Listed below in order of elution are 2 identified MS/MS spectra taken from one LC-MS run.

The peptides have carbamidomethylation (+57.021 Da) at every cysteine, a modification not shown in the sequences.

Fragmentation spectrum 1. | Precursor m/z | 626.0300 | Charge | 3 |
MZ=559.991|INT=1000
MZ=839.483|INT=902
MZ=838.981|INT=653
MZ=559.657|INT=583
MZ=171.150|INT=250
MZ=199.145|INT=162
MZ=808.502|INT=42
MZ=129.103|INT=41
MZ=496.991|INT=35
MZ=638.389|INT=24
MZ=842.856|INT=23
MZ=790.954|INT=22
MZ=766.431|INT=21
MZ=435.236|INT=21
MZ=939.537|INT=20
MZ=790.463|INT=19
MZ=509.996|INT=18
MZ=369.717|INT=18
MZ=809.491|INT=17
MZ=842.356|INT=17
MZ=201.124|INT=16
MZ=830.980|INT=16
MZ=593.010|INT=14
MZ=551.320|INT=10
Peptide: VVPGN[Deamidated]RVTIMGIYSIKK (prob. 90%)
Peak identities:
129.103: y1-18
171.150: a2
199.145: b2
559.991: y15^3
593.010: y16^3
638.389: y5
790.954: y14^2
808.502: y7
830.980: y15-17^2
839.483: y15^2
939.537: y8

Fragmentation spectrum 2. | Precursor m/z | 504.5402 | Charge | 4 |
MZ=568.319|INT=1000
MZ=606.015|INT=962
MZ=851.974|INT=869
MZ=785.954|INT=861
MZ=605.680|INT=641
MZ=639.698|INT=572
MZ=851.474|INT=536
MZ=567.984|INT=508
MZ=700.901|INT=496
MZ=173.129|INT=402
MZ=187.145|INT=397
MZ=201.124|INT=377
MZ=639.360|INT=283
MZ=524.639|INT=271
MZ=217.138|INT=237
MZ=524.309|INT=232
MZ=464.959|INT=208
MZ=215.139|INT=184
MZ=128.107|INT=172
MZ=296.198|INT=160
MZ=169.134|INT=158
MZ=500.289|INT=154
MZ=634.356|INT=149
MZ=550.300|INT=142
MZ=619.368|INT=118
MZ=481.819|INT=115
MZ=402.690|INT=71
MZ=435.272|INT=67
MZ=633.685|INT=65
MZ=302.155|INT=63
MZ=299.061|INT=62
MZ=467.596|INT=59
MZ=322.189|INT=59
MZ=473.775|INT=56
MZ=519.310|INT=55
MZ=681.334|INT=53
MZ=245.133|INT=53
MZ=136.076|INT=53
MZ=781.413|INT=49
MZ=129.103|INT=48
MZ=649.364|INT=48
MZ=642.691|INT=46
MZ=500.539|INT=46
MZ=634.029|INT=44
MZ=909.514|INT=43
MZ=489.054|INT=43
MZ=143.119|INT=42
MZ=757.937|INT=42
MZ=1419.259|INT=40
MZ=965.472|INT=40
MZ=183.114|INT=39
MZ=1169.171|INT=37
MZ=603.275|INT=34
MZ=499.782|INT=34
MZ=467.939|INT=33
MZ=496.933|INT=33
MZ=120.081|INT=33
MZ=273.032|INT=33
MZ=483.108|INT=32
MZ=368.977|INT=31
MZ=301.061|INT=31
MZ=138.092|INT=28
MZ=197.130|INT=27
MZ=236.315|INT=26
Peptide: VTIMGIYSIKKFGLTTSR (prob. 99%)
Peak identities:
120.081: imm. F
136.076: imm. Y
173.129: a2
183.114: b2-18
187.145: internal TI-28
197.130: internal TI-18
201.124: b2
215.139: internal TI
217.138: internal IM-28
245.133: internal IM
296.198: b3-18
302.155: internal IMG
500.289: precursor-17^4
500.539: precursor-17^4 isotope
519.310: y9^2
524.309: y14^3
524.639: y14^3 isotope
567.984: y15^3
568.319: y15^3 isotope
605.680: y16^3
606.015: y16^3 isotope
619.368: y11^2
634.356: y6
639.360: y17^3
639.698: y17^3 isotope
700.901: y12^2
785.954: y14^2
851.474: y15^2
851.974: y15^2 isotope
909.514: y8

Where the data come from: Derived from Homo sapiens. Digestion enzyme: trypsin. Ion dissociation was performed by HCD.